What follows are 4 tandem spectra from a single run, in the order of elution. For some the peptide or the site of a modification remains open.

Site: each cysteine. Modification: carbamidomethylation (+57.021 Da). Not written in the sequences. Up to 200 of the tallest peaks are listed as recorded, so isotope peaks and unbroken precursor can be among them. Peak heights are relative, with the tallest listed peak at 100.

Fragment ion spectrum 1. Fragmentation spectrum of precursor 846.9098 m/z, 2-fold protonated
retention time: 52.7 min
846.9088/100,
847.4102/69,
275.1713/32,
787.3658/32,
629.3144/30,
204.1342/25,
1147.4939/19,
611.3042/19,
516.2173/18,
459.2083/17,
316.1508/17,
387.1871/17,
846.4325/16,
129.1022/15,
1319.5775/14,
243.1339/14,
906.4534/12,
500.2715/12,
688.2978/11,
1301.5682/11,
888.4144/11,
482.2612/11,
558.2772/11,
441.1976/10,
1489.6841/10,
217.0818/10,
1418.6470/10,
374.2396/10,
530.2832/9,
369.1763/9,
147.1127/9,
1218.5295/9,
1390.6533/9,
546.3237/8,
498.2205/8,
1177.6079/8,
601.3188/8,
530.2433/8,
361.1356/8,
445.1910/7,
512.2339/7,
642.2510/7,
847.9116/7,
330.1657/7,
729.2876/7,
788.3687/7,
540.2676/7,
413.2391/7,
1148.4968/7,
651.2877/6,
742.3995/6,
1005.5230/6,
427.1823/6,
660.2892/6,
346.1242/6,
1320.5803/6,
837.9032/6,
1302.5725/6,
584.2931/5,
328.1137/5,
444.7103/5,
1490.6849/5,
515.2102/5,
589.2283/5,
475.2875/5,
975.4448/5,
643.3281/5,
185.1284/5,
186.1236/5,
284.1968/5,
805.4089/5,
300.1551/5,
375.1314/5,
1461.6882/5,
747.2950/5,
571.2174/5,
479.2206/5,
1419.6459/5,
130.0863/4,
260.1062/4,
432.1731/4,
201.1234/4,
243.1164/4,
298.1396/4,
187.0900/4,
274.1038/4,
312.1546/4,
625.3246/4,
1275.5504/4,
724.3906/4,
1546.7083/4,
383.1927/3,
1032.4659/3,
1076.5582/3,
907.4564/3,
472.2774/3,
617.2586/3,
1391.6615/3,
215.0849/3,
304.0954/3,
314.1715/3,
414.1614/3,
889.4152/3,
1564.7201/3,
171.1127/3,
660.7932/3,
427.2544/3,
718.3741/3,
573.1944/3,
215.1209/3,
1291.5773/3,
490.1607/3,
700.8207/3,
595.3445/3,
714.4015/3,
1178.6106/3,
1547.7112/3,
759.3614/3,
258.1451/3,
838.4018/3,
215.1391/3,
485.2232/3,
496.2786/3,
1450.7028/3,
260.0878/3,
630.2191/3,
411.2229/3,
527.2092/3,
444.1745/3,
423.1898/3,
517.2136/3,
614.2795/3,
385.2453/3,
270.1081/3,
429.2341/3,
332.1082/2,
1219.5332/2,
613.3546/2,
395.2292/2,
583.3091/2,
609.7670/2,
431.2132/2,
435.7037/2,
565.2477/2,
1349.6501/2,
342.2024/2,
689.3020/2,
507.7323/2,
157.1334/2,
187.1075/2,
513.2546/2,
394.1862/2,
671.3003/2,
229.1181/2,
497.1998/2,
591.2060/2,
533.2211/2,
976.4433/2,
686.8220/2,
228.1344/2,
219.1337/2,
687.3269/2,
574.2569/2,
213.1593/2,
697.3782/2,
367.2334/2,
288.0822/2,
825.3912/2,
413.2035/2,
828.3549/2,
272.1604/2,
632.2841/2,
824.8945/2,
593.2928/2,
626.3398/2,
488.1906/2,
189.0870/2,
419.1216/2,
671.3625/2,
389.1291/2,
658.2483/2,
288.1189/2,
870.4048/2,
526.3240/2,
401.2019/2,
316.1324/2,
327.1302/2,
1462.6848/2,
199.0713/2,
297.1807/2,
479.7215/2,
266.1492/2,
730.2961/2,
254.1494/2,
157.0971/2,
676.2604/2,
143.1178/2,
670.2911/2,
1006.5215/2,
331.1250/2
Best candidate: M[Oxidation]LTGD[Dehydrated]TAVTSGDATVAGK
Confidence: low
Other candidates: M[Oxidation]LT[Dehydrated]GDTAVTSGDATVAGK, very low
Peaks accounted for (first sequence):
m/z 129.10: y1-H2O
m/z 130.09: y1-NH3
m/z 147.11: y1
m/z 186.12: y2-H2O
m/z 187.11: y2-NH3
m/z 204.13: y2
m/z 228.13: int VAG
m/z 243.12: b2-H2O
m/z 254.15: int LTG-H2O
m/z 258.15: y3-NH3
m/z 260.09: int SGD
m/z 270.11: int D[Dehydrated]TA
m/z 272.16: int LTG
m/z 275.17: y3
m/z 288.12: int DAT
m/z 327.13: int GD[Dehydrated]TA
m/z 331.13: int SGDA
m/z 361.14: int TSGD
m/z 369.18: int LTGD[Dehydrated]
m/z 374.24: y4
m/z 387.19: int DATV
m/z 475.29: y5
m/z 516.22: b5
m/z 546.32: y6
m/z 617.26: b6
m/z 670.29: b7-H2O
m/z 688.30: b7
m/z 689.30: b7 isotope
m/z 718.37: y8
m/z 787.37: b8
m/z 788.37: b8 isotope
m/z 805.41: y9
m/z 837.90: prec-H2O²⁺
m/z 838.40: prec-H2O²⁺ isotope
m/z 846.91: prec²⁺
m/z 847.41: prec²⁺ isotope
m/z 847.91: prec²⁺ 2nd isotope
m/z 870.40: b9-H2O
m/z 888.41: b9
m/z 889.42: b9 isotope
m/z 906.45: y10
m/z 907.46: y10 isotope
m/z 975.44: b10
m/z 976.44: b10 isotope
m/z 1005.52: y11
m/z 1006.52: y11 isotope
m/z 1032.47: b11
m/z 1076.56: y12
m/z 1147.49: b12
m/z 1148.50: b12 isotope
m/z 1177.61: y13
m/z 1178.61: y13 isotope
m/z 1218.53: b13
m/z 1219.53: b13 isotope
m/z 1291.58: a14
m/z 1301.57: b14-H2O
m/z 1302.57: b14-H2O isotope
m/z 1319.58: b14
m/z 1320.58: b14 isotope
m/z 1390.65: a15
m/z 1391.66: a15 isotope
m/z 1418.65: b15
m/z 1419.65: b15 isotope
m/z 1461.69: a16
m/z 1462.68: a16 isotope
m/z 1489.68: b16
m/z 1490.68: b16 isotope
m/z 1546.71: b17
m/z 1547.71: b17 isotope

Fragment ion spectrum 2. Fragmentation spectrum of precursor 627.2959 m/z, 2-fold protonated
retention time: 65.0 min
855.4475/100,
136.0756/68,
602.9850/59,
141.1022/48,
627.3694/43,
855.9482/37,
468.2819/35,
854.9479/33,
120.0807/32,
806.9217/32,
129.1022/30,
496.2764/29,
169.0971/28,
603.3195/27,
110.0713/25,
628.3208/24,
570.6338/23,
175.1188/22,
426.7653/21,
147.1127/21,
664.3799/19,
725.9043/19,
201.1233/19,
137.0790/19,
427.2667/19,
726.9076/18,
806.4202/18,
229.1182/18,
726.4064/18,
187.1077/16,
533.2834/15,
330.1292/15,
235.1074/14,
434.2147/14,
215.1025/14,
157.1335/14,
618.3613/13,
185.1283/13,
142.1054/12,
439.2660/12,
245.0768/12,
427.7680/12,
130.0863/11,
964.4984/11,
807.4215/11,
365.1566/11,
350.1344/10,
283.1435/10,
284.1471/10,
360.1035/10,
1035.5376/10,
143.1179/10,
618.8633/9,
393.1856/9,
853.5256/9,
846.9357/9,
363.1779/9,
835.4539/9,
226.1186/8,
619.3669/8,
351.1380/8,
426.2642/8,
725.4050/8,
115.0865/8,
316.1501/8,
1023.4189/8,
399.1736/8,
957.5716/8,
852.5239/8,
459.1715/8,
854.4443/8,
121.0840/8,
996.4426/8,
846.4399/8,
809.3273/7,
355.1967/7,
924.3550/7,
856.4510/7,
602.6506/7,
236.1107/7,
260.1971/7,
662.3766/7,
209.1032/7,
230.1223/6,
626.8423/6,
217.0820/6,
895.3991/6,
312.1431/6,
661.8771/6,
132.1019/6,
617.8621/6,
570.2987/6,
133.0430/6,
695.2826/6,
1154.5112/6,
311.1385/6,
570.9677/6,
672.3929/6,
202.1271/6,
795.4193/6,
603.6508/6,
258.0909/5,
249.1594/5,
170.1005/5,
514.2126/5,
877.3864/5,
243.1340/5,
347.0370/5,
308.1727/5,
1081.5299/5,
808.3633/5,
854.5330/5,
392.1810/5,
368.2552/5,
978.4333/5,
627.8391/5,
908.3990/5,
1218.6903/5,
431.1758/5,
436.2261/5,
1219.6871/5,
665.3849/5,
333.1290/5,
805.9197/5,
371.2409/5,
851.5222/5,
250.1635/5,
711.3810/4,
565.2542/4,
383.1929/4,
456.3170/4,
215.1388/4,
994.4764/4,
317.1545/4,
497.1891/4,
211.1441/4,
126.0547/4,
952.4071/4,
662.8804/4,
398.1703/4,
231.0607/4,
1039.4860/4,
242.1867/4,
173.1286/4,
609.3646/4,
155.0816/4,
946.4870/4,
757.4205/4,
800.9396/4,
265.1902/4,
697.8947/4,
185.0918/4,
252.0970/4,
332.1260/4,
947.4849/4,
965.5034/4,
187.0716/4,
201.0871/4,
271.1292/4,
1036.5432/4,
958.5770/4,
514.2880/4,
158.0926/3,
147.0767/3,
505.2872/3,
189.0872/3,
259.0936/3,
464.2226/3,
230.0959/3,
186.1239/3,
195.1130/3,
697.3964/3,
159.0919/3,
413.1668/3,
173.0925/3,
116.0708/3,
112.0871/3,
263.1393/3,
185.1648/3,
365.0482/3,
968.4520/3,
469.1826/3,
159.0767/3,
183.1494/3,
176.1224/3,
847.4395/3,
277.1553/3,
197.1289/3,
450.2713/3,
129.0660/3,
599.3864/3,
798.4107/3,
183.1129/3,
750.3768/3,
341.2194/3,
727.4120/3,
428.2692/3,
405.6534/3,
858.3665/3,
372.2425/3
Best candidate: VDDEMPQHAVL
Confidence: high
Other candidates: none in contention
Peaks accounted for:
m/z 110.07: Imm-H
m/z 132.10: y1
m/z 187.11: a2
m/z 215.10: b2
m/z 330.13: b3
m/z 431.18: a4
m/z 439.27: y4
m/z 459.17: b4
m/z 664.38: y6
m/z 665.38: y6 isotope
m/z 795.42: y7
m/z 1023.42: b9
m/z 1039.49: y9
m/z 1154.51: y10

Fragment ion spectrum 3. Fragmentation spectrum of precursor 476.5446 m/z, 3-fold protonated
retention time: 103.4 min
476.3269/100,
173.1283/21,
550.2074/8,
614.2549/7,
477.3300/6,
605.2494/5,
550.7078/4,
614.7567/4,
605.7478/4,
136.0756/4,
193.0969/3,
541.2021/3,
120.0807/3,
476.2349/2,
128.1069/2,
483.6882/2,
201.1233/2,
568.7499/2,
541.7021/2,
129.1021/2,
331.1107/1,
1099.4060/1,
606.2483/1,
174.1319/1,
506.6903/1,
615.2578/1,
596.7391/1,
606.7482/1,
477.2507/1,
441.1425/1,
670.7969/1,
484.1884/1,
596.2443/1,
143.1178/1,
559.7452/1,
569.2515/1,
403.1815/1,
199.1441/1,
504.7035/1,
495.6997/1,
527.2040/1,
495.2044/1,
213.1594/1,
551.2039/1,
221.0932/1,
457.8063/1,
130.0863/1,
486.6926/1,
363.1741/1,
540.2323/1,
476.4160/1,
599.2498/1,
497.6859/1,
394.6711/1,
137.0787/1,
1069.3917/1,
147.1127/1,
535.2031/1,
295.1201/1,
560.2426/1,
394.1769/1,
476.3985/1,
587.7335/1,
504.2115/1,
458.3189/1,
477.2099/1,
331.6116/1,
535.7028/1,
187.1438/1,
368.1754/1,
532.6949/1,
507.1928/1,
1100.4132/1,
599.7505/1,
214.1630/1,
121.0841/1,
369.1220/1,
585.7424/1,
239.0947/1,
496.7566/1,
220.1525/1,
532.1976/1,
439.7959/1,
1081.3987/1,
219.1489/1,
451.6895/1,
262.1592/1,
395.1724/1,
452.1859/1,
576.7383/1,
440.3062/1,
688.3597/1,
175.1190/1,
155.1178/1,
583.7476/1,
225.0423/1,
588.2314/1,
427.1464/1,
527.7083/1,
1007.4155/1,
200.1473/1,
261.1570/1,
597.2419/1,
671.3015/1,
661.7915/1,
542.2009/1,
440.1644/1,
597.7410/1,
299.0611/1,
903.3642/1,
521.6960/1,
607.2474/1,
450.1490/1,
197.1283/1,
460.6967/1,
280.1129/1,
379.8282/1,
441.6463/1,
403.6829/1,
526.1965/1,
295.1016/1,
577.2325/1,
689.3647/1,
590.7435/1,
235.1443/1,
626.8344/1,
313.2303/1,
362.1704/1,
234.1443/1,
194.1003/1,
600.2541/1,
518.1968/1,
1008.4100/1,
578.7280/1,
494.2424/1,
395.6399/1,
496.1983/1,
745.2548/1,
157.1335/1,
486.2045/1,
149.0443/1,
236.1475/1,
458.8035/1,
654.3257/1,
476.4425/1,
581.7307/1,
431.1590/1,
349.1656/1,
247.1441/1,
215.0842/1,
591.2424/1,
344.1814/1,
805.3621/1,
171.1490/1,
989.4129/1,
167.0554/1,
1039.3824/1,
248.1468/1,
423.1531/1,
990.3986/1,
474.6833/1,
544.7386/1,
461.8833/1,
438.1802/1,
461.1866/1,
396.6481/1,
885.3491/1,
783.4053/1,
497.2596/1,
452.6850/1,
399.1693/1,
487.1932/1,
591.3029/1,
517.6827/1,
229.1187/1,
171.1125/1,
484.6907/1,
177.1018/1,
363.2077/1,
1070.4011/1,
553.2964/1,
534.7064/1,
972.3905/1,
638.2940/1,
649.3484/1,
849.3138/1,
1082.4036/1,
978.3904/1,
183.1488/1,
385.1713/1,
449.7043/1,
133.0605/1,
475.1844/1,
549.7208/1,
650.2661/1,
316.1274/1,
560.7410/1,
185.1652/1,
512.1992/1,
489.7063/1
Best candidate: SIGYSDLFCLSK and a calcium ion in place of two protons (+37.947 Da), position not fixed by the fragments
Confidence: high
Other candidates: none in contention
Peaks accounted for:
m/z 120.08: Imm-F
m/z 121.08: Imm-F isotope
m/z 129.10: y1-H2O
m/z 130.09: y1-NH3
m/z 136.08: Imm-Y
m/z 137.08: Imm-Y isotope
m/z 143.12: int IG-CO
m/z 147.11: y1
m/z 171.11: int IG
m/z 173.13: a2
m/z 174.13: a2 isotope
m/z 193.10: int GY-CO
m/z 194.10: int GY-CO isotope
m/z 201.12: b2
m/z 221.09: int GY
m/z 234.14: y2
m/z 451.69: y7-H2O²⁺
m/z 460.70: y7²⁺
m/z 495.20: y8-H2O²⁺
m/z 495.70: y8-NH3²⁺
m/z 496.20: y8-NH3²⁺ isotope
m/z 504.21: y8²⁺
m/z 576.74: y9-H2O²⁺
m/z 577.23: y9-NH3²⁺
m/z 585.74: y9²⁺
m/z 605.25: y10-H2O²⁺
m/z 605.75: y10-H2O²⁺ isotope
m/z 606.25: y10-H2O²⁺ 2nd isotope
m/z 606.75: y10-H2O²⁺ 3rd isotope
m/z 614.25: y10²⁺
m/z 614.76: y10²⁺ isotope
m/z 615.26: y10²⁺ 2nd isotope
m/z 654.33: y5
m/z 661.79: y11-H2O²⁺
m/z 670.80: y11²⁺
m/z 671.30: y11²⁺ isotope
m/z 903.36: b8-H2O
m/z 989.41: y8-H2O
m/z 990.40: y8-NH3
m/z 1007.42: y8
m/z 1008.41: y8 isotope
m/z 1081.40: b9
m/z 1082.40: b9 isotope

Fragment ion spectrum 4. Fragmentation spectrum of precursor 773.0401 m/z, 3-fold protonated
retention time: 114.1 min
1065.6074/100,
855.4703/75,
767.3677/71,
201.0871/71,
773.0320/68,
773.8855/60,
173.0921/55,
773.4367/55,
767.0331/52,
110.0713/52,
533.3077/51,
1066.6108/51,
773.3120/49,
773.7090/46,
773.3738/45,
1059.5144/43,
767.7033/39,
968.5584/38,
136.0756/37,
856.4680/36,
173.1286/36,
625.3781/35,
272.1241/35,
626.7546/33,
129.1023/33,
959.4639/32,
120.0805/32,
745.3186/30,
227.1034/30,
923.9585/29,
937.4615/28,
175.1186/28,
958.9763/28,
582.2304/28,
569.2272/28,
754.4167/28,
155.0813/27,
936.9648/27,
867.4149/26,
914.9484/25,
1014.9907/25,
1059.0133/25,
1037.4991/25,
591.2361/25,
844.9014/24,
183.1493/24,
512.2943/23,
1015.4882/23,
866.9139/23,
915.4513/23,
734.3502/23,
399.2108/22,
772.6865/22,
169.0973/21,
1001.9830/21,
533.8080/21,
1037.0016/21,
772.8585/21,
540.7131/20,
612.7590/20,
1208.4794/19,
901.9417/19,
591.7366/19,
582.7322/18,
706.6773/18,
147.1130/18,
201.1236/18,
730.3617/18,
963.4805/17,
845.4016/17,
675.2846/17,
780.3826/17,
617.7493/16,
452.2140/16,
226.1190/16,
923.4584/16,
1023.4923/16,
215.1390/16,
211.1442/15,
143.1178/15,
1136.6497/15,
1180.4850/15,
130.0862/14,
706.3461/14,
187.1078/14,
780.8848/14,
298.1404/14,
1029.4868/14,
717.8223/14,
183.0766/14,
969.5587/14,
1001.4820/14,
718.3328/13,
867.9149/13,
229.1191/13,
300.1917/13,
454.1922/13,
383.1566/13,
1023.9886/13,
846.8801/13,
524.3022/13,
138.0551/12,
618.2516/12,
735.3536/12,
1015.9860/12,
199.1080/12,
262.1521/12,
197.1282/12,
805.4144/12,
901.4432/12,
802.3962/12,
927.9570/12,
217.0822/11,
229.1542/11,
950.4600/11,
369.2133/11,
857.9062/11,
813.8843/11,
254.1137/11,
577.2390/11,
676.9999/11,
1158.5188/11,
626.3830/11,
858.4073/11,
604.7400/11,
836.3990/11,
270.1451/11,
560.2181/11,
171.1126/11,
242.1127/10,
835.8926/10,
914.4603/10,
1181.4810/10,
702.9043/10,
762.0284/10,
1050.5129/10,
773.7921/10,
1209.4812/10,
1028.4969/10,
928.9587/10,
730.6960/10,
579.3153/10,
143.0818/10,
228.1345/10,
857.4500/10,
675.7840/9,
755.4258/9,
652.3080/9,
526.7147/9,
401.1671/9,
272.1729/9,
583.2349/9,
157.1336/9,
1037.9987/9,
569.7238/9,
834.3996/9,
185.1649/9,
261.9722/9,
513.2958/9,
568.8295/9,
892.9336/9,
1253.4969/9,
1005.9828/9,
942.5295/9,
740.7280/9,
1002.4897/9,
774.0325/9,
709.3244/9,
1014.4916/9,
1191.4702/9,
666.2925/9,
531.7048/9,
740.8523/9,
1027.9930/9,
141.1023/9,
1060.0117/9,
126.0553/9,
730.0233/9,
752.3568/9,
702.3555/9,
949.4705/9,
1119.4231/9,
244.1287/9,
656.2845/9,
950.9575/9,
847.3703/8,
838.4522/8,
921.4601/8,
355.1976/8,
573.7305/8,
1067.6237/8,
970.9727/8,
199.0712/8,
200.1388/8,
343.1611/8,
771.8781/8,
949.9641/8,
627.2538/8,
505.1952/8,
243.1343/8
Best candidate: EAAEAIEAEGATAPLTELLHSR and a potassium ion in place of a proton (+37.956 Da), position not fixed by the fragments
Confidence: high
Other candidates: none in contention
Peaks accounted for:
m/z 110.07: Imm-H
m/z 141.10: int AP-CO
m/z 143.08: int AA
m/z 169.10: int AP
m/z 173.09: a2
m/z 175.12: y1
m/z 183.08: b2-H2O
m/z 183.15: int PL-CO
m/z 197.13: int LT-H2O
m/z 201.09: b2
m/z 211.14: int PL
m/z 215.14: int LT
m/z 243.13: int IE
m/z 244.13: a3
m/z 254.11: b3-H2O
m/z 262.15: y2
m/z 270.15: int TAP
m/z 272.12: b3
m/z 343.16: int AAEA
m/z 383.16: b4-H2O
m/z 399.21: y3
m/z 401.17: b4
m/z 454.19: b5-H2O
m/z 512.29: y4
m/z 513.30: y4 isotope
m/z 524.30: y9-H2O²⁺
m/z 533.31: y9²⁺
m/z 533.81: y9²⁺ isotope
m/z 568.83: y10²⁺
m/z 625.38: y5
m/z 626.38: y5 isotope
m/z 706.35: y20³⁺
m/z 706.68: y20³⁺ isotope
m/z 730.02: y21³⁺
m/z 730.36: y21³⁺ isotope
m/z 730.70: y21³⁺ 2nd isotope
m/z 754.42: y6
m/z 755.43: y6 isotope
m/z 767.03: prec-H2O³⁺
m/z 767.37: prec-H2O³⁺ isotope
m/z 767.70: prec-H2O³⁺ 2nd isotope
m/z 802.40: y15²⁺
m/z 838.45: y7-NH3
m/z 855.47: y7
m/z 856.47: y7 isotope
m/z 857.91: y16-H2O²⁺
m/z 858.41: y16-H2O²⁺ isotope
m/z 866.91: y16²⁺
m/z 867.41: y16²⁺ isotope
m/z 867.91: y16²⁺ 2nd isotope
m/z 914.46: y17-H2O²⁺
m/z 914.95: y17-NH3²⁺
m/z 915.45: y17-NH3²⁺ isotope
m/z 923.46: y17²⁺
m/z 923.96: y17²⁺ isotope
m/z 950.46: y18-NH3²⁺
m/z 950.96: y18-NH3²⁺ isotope
m/z 958.98: y18²⁺
m/z 968.56: y8
m/z 969.56: y8 isotope
m/z 1014.49: y19-H2O²⁺
m/z 1014.99: y19-NH3²⁺
m/z 1015.49: y19-NH3²⁺ isotope
m/z 1015.99: y19-NH3²⁺ 2nd isotope
m/z 1023.49: y19²⁺
m/z 1023.99: y19²⁺ isotope
m/z 1050.51: y20-NH3²⁺
m/z 1059.01: y20²⁺
m/z 1059.51: y20²⁺ isotope
m/z 1060.01: y20²⁺ 2nd isotope
m/z 1065.61: y9
m/z 1066.61: y9 isotope
m/z 1067.62: y9 2nd isotope
m/z 1136.65: y10

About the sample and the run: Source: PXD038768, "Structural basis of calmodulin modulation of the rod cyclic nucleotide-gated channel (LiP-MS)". Source organism: Bos taurus. Rod outer segments in LiP buffer, calmodulin titration, 5 min proteinase K or water, boiled, deoxycholate, TCEP/iodoacetamide, trypsin/Lys-C, C18 cleanup; Easy-nLC 1200 C18 120 min gradient, Orbitrap Exploris 480, 41-window DIA; pooled DDA for library. Conditions of this sample: material: rod outer segment membranes. Protease for the digest: trypsin. Which instrument and fragmentation? Orbitrap Exploris 480 and HCD.